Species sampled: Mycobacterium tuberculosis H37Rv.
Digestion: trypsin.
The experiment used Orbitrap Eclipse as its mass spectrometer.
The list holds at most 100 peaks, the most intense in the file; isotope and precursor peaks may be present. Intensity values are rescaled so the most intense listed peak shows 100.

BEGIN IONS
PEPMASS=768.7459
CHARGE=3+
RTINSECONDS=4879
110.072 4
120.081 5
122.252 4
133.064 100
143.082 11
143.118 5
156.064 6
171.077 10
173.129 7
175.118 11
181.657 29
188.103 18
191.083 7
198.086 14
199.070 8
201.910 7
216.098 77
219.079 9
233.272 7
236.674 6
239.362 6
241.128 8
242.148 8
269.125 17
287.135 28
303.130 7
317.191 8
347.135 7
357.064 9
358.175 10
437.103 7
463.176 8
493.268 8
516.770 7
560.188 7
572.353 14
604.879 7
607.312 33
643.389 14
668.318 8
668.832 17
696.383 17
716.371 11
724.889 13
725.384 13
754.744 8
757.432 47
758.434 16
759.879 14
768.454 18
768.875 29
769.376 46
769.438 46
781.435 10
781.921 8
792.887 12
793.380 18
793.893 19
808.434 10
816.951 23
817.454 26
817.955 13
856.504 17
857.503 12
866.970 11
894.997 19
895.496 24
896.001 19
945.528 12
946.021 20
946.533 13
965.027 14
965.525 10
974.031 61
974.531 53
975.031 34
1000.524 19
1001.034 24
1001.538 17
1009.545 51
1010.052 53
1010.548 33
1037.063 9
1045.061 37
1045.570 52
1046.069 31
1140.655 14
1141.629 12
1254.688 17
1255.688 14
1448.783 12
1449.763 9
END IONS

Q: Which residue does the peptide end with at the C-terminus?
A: R, that is, arginine.

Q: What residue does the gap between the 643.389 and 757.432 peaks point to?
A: The gap comes to 114.043. The residue that fits is asparagine (N), residue mass 114.043.

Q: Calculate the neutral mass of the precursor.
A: Neutral mass: 2303.216 Da; formula: (m/z − 1.00728) × 3.

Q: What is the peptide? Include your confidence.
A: NTAAGTGVALGHNGNLVNAAALAAR - high

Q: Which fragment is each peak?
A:
y1+ +R: 175.118
y3+ +AA: 317.191
y6+ +AAL: 572.353
y7+ +A: 643.389
y8+ +N: 757.432
y9+ +V: 856.504
y12+ +GNL: 1140.655
y13+ +N: 1254.688
y14++ +H: 696.383
y15+ +G: 1448.783
y15++: 724.889
y16++ +L: 781.435
y17++ +A: 816.951
y19++ +GV: 894.997
y20++ +T: 945.528
y21++ +G: 974.031
y22++ +A: 1009.545
y23++ +A: 1045.061
b2+ +NT: 216.098
b3+ +A: 287.135
b4+ +A: 358.175
b15++: 668.318
y15-NH3++: 716.371
y17-NH3++: 808.434
y21-H2O++: 965.027
y22-H2O++: 1000.524
b2-H2O+: 198.086
b2-NH3+: 199.070
b3-H2O+: 269.125
b12-H2O++: 516.770
a2+: 188.103
int AA: 143.082
int ALG: 242.148
H immonium: 110.072
y8+ isotope: 758.434
y17++ isotope: 817.454
y17++ 2nd isotope: 817.955
y9+ isotope: 857.503
y19++ isotope: 895.496
y19++ 2nd isotope: 896.001
y20++ isotope: 946.021
y21-H2O++ isotope: 965.525
y21++ isotope: 974.531
y21++ 2nd isotope: 975.031
y22-H2O++ isotope: 1001.034
y22-H2O++ 2nd isotope: 1001.538
y22++ isotope: 1010.052
y22++ 2nd isotope: 1010.548
y23++ isotope: 1045.570
y23++ 2nd isotope: 1046.069
y13+ isotope: 1255.688

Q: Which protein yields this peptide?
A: Amidophosphoribosyltransferase (purF, P9WHQ7), residues 125 to 149.

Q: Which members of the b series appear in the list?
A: b2, b3, b4 and b15.

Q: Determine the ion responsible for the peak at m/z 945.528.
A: The ion observed at m/z 945.528 is y20++. It represents the last 20 residues (TGVALGHNGNLVNAAALAAR), charge 2+.